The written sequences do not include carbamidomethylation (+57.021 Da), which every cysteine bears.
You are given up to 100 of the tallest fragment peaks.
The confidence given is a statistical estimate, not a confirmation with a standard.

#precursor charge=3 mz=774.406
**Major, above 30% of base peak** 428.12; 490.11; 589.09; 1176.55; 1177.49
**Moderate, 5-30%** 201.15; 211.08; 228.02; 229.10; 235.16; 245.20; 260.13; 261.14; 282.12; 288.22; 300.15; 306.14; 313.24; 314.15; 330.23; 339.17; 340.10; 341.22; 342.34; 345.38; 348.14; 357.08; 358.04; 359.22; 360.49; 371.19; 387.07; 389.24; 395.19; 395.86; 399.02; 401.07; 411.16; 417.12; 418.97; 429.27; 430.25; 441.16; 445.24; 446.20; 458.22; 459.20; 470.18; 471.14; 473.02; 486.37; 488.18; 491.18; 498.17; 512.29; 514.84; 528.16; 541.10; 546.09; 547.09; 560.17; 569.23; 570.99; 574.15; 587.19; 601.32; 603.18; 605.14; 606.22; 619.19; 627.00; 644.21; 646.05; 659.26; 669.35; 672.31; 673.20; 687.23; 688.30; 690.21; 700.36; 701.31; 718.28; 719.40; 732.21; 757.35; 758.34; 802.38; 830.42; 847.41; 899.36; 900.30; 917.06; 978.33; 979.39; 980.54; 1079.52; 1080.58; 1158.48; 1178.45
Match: VTVASFIAQLDPTMDELTEIK (99%)
PTMs: none
Calculated monoisotopic mass: 2320.1872 Da
Share of listed intensity explained: 40%
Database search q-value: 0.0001
Peaks accounted for:
mz,ion
589.09,y10++
1176.55,y10
1177.49,y10 isotope
490.11,y4
201.15,b2
700.36,b7-H2O
260.13,y2
978.33,y8
847.41,y7
718.28,b7
282.12,b3-H2O
371.19,b4
605.14,b6
732.21,y6
1079.52,y9
979.39,y8 isotope
491.18,y4 isotope
1080.58,y9 isotope
389.24,y3
719.40,b7 isotope
701.31,b7-H2O isotope
300.15,b3
802.38,y14++
603.18,y5
458.22,b5
672.31,b13++

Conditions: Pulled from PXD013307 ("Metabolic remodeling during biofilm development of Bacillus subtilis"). Organism: Bacillus subtilis subsp. subtilis NCIB 3610 = ATCC 6051 = DSM 10. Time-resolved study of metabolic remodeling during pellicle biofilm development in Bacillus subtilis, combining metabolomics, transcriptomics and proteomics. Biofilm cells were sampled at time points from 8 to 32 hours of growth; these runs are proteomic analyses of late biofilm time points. The sample: strain: NCIB 3610; material: pellicle biofilm cells; time: 28 h. Protease: trypsin. For these spectra the fragmentation method was HCD. Fragment m/z values are accurate only to about 0.5.